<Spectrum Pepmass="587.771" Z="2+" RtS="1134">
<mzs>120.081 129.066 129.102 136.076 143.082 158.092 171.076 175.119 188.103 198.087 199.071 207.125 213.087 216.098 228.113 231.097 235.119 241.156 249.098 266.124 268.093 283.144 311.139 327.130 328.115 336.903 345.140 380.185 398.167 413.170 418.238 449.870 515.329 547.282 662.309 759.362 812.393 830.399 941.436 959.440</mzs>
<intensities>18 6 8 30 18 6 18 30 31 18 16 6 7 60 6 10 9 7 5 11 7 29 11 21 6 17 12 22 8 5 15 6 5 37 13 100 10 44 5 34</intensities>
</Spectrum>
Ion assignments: y1 +R (175.119) | y4 +ATA (418.238) | y5 +E (547.282) | y6 +D (662.309) | y7 +P (759.362) | y7 2+ (380.185) | y8 +A (830.399) | y9 +E (959.440) | b2 +NT (216.098) | b3 +E (345.140) | y1-NH3 (158.092) | y8-H2O (812.393) | y9-H2O (941.436) | b2-H2O (198.087) | b2-NH3 (199.071) | b3-H2O (327.130) | b3-NH3 (328.115) | b4-H2O (398.167) | a2 (188.103) | internal PD (213.087) | internal TE (231.097)
Peptide: NTEAPDEATAR
Posterior probability: 99%
Mods: none; Matched intensity: 69%; Bonds covered: 7 of 10; Neutral mass: 1173.527 Da; Order taken from the database: N1-T2, A8-A10

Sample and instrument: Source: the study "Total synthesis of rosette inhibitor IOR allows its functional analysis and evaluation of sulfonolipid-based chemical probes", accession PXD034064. The digestion used trypsin.